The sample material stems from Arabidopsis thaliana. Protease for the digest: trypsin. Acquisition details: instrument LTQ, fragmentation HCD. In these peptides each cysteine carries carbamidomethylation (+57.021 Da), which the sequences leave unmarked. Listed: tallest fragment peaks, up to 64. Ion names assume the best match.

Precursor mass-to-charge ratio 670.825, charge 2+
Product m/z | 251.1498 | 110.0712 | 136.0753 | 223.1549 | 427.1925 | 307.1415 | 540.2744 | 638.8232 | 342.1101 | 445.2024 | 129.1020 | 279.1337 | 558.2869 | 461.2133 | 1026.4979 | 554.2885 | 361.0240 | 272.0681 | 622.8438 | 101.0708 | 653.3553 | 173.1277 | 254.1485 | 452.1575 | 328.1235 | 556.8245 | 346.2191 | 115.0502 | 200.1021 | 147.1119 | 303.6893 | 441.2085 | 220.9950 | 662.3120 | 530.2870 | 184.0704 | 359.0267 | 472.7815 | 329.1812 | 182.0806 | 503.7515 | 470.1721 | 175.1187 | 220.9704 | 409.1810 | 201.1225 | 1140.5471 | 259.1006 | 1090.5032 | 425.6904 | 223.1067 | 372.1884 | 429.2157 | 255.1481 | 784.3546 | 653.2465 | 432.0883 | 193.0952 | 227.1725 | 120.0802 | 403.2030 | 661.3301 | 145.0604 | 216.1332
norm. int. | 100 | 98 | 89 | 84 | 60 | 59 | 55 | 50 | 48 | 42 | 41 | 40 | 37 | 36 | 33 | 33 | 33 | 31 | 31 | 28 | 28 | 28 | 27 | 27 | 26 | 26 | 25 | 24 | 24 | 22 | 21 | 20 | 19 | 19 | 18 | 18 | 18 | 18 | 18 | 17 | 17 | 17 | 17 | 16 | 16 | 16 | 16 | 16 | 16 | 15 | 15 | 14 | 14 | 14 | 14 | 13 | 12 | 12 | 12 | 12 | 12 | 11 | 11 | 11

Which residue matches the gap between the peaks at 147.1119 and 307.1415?
The step is 160.0296; cysteine (C) with carbamidomethylation has residue mass 160.0306 and matches it.

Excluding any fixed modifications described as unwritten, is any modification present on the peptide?
Yes - oxidation on M5.

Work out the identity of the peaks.
y1 +K	147.1119
y2 +C	307.1415
y9	1090.5032
b2 +HL	251.1498
b7++	425.6904
b8++ +A	461.2133
y1-H2O	129.1020
y3-NH3	403.2030
y9-CH4SO	1026.4979
b3-H2O	346.2191
a2	223.1549
precursor-CH4SO++	638.8232
precursor-NH3++	662.3120
imm H	110.0712

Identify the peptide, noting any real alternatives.
HLLSM[Oxidation]HDAICK
Est. probability: 99%